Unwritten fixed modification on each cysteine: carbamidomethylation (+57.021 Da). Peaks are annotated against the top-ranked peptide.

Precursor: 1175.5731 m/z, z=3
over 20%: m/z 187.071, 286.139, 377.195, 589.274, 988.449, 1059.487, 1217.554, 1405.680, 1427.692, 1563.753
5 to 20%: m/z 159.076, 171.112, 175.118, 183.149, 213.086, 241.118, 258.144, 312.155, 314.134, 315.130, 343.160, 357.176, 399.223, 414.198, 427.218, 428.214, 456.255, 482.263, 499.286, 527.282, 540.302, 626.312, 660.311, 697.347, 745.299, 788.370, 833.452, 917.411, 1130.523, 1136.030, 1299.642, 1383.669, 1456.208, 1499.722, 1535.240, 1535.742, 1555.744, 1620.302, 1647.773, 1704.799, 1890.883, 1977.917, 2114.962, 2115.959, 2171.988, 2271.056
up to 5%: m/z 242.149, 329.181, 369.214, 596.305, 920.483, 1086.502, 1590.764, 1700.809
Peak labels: 159.076 is a2, 171.112 is int(AV), 175.118 is y1, 187.071 is b2, 213.086 is int(PD), 242.149 is int(LGA), 258.144 is a3, 286.139 is b3, 314.134 is int(TPD), 329.181 is int(LGAS), 343.160 is int(AAAE), 357.176 is int(ASTP), 369.214 is int(PISA), 377.195 is y3, 399.223 is b4, 427.218 is int(PDTL), 499.286 is a6, 527.282 is b6, 540.302 is int(PDTLI), 589.274 is y5, 596.305 is b7-H2O, 660.311 is y6, 697.347 is b8-H2O, 788.370 is y7, 917.411 is y8, 988.449 is y9, 1059.487 is y10, 1086.502 is y21 2+, 1130.523 is y11, 1136.030 is y22 2+, 1217.554 is y12, 1299.642 is y25 2+, 1405.680 is y27 2+, 1427.692 is y14, 1456.208 is y28 2+, 1499.722 is y29 2+, 1535.240 is y30 2+, 1535.742 is y30 2+ isotope, 1563.753 is y31 2+, 1590.764 is y15, 1620.302 is y32 2+, 1647.773 is y16, 1704.799 is y17, 1890.883 is y18, 1977.917 is y19, 2114.962 is y20, 2115.959 is y20 isotope, 2171.988 is y21, 2271.056 is y22
Suggested sequence: DAVLGASTPDTLIVGHSWGGYPISAAAEQAPDAMR (near certain, 99%)
Elemental formula: C154H238N42O51S; Monoisotopic mass: 3523.7042 Da; Precursor error: -1.9 ppm; Share of listed intensity explained: 88%; Bonds covered: 27 of 34; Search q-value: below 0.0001; Protein: Esterase EstC, putative (SPOA0433, Q5LKE8); Location: 56-90; Residues whose order the peaks leave open: D1-A2, P9-D10, T11-I13, P22-I23, P31-D32, A33-M34

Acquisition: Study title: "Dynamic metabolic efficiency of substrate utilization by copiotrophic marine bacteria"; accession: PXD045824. Species listed for the study: Alteromonas macleodii and Ruegeria pomeroyi DSS-3. Sample conditions: strain: DSS-3; material: cells; medium: acetate. Proteolytic enzyme: trypsin. Recorded on Orbitrap Fusion.